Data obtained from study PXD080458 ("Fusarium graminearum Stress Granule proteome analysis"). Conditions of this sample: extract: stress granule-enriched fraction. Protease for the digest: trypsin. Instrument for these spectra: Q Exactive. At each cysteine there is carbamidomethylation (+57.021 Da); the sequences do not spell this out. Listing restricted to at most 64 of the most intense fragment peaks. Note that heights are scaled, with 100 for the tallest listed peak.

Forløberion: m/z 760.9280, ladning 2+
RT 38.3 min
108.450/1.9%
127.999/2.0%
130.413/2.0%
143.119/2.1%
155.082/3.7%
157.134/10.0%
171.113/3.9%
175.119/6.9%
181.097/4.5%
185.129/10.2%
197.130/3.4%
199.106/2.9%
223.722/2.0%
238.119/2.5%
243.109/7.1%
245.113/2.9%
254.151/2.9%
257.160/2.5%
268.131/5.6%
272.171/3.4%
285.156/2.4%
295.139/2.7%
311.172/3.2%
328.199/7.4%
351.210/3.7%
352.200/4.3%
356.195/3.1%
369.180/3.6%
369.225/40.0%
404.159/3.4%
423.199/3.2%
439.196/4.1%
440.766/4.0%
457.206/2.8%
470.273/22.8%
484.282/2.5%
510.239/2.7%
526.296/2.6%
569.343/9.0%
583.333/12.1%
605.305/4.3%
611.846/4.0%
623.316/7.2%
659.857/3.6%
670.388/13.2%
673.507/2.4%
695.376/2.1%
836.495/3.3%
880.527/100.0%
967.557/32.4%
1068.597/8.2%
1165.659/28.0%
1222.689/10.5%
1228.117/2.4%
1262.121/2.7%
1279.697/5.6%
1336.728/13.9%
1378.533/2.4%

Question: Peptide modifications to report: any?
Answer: No reportable modification.

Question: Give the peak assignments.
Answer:
175.119: y1
272.171: y2
369.225: y3
470.273: y4
569.343: y5
670.388: y6
880.527: y8
440.766: y8++
967.557: y9
484.282: y9++
1068.597: y10
1165.659: y11
583.333: y11++
1222.689: y12
611.846: y12++
1279.697: y13
1336.728: y14
185.129: b2
356.195: b5
352.200: y3-NH3
526.296: y10-NH3++
659.857: y14-H2O++
695.376: y15-H2O++
623.316: b8-H2O
157.134: a2
328.199: a5
155.082: GP internal
171.113: PT-CO internal
181.097: PT-H2O internal
199.106: PT internal
243.109: AGGG internal

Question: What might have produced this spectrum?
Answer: LAGGGPTSPLTVTPPR (0.99)

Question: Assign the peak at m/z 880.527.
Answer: The annotation at m/z 880.527 is y8, which stands for the last 8 residues (PLTVTPPR), charge 1+.